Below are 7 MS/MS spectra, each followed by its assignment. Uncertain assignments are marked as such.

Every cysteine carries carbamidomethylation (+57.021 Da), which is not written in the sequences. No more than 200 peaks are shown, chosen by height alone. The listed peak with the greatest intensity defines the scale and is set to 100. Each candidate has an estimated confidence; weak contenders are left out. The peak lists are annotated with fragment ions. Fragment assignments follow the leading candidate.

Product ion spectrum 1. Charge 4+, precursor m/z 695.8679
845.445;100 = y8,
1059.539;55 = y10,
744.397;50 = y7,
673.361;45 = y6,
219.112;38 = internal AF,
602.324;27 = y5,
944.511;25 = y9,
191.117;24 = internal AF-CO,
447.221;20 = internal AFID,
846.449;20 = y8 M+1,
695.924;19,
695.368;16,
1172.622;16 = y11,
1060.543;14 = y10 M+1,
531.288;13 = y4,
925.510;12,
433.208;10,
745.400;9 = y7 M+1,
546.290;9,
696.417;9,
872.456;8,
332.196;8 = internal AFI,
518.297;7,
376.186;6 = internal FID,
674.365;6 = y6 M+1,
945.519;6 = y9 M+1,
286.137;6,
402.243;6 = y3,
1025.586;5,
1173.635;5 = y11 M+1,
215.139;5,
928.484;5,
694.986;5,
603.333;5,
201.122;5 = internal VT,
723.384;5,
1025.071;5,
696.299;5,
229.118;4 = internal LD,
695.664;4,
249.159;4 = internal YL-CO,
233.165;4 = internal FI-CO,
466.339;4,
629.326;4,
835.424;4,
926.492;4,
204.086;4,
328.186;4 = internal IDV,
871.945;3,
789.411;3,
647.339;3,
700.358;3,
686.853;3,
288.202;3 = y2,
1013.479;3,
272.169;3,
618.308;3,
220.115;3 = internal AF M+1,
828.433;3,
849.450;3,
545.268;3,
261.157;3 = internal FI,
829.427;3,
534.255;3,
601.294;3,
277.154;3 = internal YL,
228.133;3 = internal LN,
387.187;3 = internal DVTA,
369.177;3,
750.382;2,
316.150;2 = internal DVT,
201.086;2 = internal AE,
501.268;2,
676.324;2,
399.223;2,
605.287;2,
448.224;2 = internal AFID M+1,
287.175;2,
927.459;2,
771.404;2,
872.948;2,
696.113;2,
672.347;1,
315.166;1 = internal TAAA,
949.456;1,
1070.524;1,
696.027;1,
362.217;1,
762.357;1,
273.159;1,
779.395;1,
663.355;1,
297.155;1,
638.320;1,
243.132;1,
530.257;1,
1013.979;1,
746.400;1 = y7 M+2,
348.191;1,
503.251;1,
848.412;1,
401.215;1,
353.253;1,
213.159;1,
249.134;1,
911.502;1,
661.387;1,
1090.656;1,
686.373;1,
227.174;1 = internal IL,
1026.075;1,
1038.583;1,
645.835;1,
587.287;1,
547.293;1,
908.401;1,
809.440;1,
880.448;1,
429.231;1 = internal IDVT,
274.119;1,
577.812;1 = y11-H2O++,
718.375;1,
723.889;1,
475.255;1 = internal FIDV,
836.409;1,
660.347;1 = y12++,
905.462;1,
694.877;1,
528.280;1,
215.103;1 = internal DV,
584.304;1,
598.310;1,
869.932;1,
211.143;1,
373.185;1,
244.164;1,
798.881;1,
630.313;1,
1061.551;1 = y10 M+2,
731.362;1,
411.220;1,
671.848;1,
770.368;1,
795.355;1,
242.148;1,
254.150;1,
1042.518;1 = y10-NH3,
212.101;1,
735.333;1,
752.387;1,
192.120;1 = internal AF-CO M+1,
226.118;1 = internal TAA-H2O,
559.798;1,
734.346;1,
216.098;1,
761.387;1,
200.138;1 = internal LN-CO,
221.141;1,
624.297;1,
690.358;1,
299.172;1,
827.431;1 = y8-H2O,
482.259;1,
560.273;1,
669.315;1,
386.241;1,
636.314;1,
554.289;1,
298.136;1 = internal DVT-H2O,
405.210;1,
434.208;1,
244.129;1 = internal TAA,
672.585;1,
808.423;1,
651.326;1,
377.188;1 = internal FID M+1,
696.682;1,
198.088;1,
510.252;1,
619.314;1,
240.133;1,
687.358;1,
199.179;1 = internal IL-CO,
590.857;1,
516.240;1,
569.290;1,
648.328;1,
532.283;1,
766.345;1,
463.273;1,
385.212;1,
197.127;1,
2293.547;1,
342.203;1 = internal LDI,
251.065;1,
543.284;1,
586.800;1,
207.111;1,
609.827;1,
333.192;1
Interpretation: [+43.0058]-SKLNYLDILMRAFIDVTAAAENIR, moderate; alternatively SK[+43.0058]LNYLDILMRAFIDVTAAAENIR, very low
Species: Homo sapiens

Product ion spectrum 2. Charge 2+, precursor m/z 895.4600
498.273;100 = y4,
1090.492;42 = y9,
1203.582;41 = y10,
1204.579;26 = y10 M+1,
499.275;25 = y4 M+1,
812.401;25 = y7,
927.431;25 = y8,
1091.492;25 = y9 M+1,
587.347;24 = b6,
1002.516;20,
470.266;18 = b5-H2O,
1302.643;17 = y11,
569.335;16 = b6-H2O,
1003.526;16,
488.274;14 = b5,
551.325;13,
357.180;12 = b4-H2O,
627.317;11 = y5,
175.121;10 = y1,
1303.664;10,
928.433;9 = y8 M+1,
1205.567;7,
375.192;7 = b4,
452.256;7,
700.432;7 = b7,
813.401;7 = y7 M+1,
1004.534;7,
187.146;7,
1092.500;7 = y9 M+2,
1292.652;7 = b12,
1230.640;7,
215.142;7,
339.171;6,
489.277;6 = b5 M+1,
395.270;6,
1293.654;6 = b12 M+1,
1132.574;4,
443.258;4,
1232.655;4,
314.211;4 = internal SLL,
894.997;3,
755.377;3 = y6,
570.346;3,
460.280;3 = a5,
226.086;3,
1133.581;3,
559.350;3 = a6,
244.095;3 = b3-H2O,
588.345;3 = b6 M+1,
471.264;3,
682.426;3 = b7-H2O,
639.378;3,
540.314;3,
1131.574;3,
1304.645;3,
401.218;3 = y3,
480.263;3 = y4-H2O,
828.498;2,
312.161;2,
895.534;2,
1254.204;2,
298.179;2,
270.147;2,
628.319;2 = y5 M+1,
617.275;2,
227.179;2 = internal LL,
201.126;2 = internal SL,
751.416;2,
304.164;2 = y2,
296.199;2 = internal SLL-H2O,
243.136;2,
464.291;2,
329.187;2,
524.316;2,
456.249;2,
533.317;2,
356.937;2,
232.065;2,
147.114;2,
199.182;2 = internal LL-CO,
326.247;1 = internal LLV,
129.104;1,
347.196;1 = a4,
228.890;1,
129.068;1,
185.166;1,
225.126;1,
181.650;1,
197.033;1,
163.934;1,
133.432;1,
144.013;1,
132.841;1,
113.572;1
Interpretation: SSSLLVIYDGQEPPER, very high
Explained intensity: 73%
Species: Homo sapiens

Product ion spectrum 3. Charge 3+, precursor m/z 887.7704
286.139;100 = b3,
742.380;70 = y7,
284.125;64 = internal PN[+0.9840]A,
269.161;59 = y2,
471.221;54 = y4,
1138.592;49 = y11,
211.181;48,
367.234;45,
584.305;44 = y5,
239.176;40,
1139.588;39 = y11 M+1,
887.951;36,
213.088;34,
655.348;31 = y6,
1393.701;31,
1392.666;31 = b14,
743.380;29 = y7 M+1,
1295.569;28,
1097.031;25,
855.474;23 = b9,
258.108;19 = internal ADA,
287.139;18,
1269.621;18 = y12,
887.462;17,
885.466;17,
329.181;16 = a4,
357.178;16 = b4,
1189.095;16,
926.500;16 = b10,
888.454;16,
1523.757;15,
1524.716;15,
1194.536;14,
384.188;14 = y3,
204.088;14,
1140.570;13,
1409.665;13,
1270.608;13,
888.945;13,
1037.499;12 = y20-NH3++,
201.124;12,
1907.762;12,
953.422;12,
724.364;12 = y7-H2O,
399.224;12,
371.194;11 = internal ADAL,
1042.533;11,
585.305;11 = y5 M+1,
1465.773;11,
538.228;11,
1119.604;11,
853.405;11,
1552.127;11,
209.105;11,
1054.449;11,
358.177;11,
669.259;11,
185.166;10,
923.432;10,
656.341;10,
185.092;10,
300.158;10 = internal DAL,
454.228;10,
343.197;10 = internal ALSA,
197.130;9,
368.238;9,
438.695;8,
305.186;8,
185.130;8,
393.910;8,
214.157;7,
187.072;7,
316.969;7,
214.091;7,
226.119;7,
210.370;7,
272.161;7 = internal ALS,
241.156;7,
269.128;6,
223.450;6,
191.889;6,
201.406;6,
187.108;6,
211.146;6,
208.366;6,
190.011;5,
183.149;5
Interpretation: VADALTNAVAHVDDMPN[+0.9840]ALSALSDLH, high
Explained intensity: 48%
Species: Homo sapiens

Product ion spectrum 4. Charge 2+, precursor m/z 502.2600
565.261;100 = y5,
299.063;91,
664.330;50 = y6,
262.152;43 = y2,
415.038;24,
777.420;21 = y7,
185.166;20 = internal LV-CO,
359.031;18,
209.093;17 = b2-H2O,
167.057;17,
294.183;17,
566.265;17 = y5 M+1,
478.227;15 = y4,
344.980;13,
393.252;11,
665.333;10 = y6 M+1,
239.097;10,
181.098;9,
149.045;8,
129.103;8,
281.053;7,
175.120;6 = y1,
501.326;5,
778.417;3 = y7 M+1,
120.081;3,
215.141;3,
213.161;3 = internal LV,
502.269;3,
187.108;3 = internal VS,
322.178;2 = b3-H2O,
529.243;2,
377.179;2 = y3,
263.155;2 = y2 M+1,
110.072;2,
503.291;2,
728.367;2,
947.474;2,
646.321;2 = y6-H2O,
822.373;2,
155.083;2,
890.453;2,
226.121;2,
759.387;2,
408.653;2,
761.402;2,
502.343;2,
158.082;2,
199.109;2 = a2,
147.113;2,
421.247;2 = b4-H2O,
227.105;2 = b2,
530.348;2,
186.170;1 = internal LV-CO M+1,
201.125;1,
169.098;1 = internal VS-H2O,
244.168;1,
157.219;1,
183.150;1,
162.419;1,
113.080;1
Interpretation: EPLVSTDSR, low; alternatively EPIVSTDSR, low

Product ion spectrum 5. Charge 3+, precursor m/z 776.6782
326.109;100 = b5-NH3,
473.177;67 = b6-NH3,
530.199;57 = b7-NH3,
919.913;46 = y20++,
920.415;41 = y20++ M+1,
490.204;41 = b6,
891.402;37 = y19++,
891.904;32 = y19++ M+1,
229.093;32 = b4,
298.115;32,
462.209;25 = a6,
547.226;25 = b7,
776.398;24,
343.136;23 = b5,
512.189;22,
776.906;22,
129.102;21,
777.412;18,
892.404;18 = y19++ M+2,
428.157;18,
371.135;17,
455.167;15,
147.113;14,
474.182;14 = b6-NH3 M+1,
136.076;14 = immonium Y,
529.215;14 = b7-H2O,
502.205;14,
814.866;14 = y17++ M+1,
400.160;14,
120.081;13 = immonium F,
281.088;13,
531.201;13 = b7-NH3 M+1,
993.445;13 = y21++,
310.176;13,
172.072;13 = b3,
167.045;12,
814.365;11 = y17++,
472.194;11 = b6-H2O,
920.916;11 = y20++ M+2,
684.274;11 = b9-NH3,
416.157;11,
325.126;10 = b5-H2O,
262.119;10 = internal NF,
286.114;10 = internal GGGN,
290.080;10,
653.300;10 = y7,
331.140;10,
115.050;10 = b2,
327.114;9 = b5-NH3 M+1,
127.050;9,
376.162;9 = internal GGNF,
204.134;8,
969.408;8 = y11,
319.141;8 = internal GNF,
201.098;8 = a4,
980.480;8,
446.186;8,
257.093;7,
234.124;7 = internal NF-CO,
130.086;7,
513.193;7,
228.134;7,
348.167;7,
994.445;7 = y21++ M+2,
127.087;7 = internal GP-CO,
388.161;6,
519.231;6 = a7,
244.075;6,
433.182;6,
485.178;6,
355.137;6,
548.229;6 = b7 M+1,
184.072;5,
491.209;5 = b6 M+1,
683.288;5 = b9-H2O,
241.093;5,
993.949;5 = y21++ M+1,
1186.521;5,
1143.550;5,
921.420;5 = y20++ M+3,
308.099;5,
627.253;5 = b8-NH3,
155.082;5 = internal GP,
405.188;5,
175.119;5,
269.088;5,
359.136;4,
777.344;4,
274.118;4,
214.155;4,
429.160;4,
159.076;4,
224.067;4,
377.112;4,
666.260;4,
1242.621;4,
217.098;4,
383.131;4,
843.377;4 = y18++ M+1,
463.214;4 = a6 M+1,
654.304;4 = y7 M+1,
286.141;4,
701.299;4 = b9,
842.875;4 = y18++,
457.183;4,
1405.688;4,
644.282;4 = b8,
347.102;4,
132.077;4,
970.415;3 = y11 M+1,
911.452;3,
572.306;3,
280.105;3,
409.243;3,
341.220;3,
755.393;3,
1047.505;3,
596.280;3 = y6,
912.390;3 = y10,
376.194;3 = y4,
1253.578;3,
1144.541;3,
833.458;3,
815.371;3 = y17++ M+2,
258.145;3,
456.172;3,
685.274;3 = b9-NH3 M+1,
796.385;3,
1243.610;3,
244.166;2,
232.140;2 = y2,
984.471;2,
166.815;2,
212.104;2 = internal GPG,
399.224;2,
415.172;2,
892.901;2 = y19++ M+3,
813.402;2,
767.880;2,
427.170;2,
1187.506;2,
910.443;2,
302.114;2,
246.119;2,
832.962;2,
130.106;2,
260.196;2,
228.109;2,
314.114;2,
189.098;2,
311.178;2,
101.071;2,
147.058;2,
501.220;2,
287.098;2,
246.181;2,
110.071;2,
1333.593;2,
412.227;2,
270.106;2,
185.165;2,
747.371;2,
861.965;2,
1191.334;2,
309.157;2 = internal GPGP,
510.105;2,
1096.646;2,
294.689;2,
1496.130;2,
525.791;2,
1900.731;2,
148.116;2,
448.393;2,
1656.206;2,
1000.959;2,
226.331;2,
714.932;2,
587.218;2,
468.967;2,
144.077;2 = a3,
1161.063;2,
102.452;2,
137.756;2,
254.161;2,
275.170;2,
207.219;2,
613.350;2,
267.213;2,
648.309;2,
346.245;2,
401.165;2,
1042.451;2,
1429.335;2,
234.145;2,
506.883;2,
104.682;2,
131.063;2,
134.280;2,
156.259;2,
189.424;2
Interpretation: GGGGNFGPGPGSNFRGGSDGYGSGRG, very high
Explained intensity: 57%
Species: Homo sapiens

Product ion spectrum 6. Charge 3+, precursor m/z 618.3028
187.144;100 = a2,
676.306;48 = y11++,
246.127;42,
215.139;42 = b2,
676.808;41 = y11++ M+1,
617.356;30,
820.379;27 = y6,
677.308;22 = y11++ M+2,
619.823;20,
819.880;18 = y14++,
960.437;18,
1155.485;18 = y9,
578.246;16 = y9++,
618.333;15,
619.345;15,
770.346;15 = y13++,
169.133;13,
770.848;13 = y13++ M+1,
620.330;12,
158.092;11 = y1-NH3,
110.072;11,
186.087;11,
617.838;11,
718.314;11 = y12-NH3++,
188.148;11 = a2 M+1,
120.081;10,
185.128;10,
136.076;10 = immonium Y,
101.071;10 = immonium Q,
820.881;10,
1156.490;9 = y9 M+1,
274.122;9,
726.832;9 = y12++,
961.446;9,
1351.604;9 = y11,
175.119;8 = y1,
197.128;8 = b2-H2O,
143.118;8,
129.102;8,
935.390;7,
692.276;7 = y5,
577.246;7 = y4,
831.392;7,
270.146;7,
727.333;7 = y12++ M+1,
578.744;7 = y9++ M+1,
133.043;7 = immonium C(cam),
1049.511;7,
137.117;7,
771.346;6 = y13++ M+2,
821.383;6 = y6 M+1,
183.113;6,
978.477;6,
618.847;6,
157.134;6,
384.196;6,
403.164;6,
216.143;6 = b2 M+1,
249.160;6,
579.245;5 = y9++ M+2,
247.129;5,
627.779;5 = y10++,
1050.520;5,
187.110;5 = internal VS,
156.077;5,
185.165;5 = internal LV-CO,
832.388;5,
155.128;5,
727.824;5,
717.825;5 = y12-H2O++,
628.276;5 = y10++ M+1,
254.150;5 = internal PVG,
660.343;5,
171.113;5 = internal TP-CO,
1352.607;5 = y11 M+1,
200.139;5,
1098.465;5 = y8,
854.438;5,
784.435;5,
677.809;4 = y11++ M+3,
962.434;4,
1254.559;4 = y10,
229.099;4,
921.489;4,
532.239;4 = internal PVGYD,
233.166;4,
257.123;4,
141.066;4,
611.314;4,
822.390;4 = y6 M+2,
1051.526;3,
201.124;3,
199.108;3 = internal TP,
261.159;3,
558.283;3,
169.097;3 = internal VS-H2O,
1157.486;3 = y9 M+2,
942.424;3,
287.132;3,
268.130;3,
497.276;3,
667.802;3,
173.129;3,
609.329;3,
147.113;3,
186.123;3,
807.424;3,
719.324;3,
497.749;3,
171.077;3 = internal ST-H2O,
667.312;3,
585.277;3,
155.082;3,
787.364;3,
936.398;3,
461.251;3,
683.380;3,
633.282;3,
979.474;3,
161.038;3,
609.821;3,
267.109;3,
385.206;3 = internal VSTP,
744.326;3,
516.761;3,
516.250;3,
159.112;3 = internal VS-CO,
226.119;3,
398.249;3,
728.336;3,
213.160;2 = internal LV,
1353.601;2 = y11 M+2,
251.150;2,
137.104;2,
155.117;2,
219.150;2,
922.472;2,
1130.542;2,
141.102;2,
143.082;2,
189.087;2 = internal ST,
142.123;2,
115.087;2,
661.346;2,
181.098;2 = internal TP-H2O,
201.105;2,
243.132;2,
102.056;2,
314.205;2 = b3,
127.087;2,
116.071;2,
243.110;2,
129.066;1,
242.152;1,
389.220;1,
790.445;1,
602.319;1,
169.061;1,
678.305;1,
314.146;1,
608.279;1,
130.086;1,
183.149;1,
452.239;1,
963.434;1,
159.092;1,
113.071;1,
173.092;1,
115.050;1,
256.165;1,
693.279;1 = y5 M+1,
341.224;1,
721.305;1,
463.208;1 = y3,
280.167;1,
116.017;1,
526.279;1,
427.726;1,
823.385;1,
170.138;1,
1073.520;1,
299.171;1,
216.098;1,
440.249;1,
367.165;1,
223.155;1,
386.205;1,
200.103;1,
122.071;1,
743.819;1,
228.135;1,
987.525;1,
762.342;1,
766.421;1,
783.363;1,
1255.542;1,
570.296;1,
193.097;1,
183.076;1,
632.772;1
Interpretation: TLVSTPVGYDKDNCQR, very high
Explained intensity: 50%
Species: Homo sapiens

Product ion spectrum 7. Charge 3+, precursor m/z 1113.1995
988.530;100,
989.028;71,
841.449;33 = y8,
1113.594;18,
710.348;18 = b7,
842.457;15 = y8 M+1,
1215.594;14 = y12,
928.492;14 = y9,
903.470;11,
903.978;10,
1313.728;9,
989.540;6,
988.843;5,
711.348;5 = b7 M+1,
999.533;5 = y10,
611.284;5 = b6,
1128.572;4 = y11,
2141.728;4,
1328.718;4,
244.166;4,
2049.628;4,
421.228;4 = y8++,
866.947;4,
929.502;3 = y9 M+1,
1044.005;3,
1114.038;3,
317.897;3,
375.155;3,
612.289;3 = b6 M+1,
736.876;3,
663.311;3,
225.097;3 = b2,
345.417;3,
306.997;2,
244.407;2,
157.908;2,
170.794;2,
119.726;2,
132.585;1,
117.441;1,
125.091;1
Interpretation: SHSAEVVPNSEDQGPGAAFQLSEASPPQSSGLR selected as M+1, high
Explained intensity: 31%
Species: Homo sapiens

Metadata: The material is from Homo sapiens. Frag. method: HCD.